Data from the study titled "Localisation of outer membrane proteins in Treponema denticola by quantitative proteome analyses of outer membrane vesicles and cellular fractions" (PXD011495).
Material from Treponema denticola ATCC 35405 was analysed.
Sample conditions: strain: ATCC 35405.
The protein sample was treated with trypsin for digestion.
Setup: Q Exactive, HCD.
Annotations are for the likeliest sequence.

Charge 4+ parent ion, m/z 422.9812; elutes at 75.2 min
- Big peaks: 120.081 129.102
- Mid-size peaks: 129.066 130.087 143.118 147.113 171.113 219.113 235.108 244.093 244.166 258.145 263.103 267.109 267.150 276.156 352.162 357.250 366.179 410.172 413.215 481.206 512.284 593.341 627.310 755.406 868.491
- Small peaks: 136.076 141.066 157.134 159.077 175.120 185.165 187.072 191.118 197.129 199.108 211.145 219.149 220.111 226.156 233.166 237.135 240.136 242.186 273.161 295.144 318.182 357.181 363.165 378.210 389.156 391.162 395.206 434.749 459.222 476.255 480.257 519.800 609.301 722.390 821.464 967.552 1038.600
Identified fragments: 120.08 immonium F, 129.07 int(GA), 129.10 y1-18, 130.09 y1-17, 143.12 a2, 147.11 y1, 159.08 int(AD-28), 171.11 b2, 187.07 int(AD), 191.12 int(FA-28), 219.11 int(FA), 235.11 int(DF-28), 237.14 int(VH), 242.19 int(LK), 244.09 int(GAD), 258.15 y2-18, 263.10 int(DF), 267.11 int(HE), 267.15 int(FF-28), 276.16 y2, 295.14 int(FF), 318.18 int(FAV), 352.16 int(DVH), 357.18 b4, 366.18 int(FFA), 378.21 y6(2+), 391.16 int(GADF), 395.21 y3-18, 410.17 int(DFF), 413.22 y3, 434.75 y7(2+), 480.26 int(KDVH), 481.21 int(ADFF), 512.28 y4, 519.80 y9(2+), 593.34 y10(2+), 609.30 y5-18, 627.31 y5, 755.41 y6, 868.49 y7, 967.55 y8, 1038.60 y9
Ranked matches:
1. IGADFFAVLKDVHEK (prob. 99%)
Molecular formula: C79H121N19O22 | Backbone bonds with an ion: 12 of 14 | Species: Treponema denticola | Neutral mass: 1687.896 Da